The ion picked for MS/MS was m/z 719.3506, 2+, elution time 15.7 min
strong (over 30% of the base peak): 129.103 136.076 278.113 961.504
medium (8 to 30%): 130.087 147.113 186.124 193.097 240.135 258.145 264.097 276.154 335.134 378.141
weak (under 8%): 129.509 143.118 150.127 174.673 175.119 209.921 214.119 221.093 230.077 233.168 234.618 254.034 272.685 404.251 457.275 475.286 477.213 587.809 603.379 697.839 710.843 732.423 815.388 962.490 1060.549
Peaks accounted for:
136.076 immonium Y
129.103 y1-H2O
278.113 internal YN
961.504 y8
258.145 y2-H2O
147.113 y1
264.097 b2
378.141 b3
186.124 internal NV-CO
130.087 y1-NH3
276.154 y2
475.286 y4
1060.549 y9
732.423 y6
404.251 y3
603.379 y5
477.213 b4
710.843 parent-NH3 2+
214.119 internal NV
587.809 y10 2+
230.077 internal ND
457.275 y4-H2O
Top hit: [Carbamyl]-GYNVNDEKAKEK, almost certain
Modified residues: carbamylation on the N-terminus | Formula: C60H96N18O23 | Theoretical neutral mass: 1436.6896 Da | Precursor error: -2.0 ppm | Matched intensity: 76% | From protein: Brain acid soluble protein 1 (BASP1, P80723) | Neutral mass: 1436.687 Da

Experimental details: Sample organism: Homo sapiens. Conditions of this sample: material: lung tissue; clinical group: lung squamous cell carcinoma tumor; method: label-free LC-MS/MS, Q Exactive, basic reversed-phase fractionation; fraction: bRPLC fraction 08. The sample was digested using trypsin. Fragmentation technique: HCD.